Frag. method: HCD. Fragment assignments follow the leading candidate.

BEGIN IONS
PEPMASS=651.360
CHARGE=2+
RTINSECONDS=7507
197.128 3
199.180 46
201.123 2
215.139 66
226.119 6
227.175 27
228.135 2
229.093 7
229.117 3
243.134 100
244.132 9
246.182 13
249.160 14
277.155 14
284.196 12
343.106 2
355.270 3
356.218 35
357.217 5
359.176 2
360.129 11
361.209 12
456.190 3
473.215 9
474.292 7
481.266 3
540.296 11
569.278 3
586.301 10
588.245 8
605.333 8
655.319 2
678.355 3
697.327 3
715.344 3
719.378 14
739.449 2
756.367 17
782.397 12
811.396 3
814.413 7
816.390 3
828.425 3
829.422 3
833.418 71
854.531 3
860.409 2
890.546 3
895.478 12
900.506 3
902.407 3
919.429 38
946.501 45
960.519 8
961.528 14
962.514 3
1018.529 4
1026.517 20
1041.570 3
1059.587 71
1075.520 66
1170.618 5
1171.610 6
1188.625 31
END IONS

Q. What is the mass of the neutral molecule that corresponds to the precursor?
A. The calculation (m/z − 1.00728) × 2 returns 1300.705 Da.

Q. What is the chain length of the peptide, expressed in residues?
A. 11 amino acid residues.

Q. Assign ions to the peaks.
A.
246.182	y2
361.209	y3
474.292	y4
605.333	y5
719.378	y6
833.418	y7
946.501	y8
1059.587	y9
1188.625	y10
243.134	b2
356.218	b3
828.425	b7
816.390	y7-NH3
1041.570	y9-H2O
1170.618	y10-H2O
1171.610	y10-NH3
586.301	y10-NH3++
811.396	b7-NH3
215.139	a2
201.123	int. LD-CO
228.135	int. IN
229.093	int. NN
229.117	int. LD
244.132	int. DK
359.176	int. NML
473.215	int. INNM
829.422	b7 M+1

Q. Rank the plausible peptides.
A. IQ(deam)LINNMLDKV - secure, 99%
Likely co-fragmented peptide: LIGVYTDFAFR (2+), giving b2 227.175, b3 284.196, y4 540.296, y5 655.319, y6 756.367, y7 919.429, y9 1075.520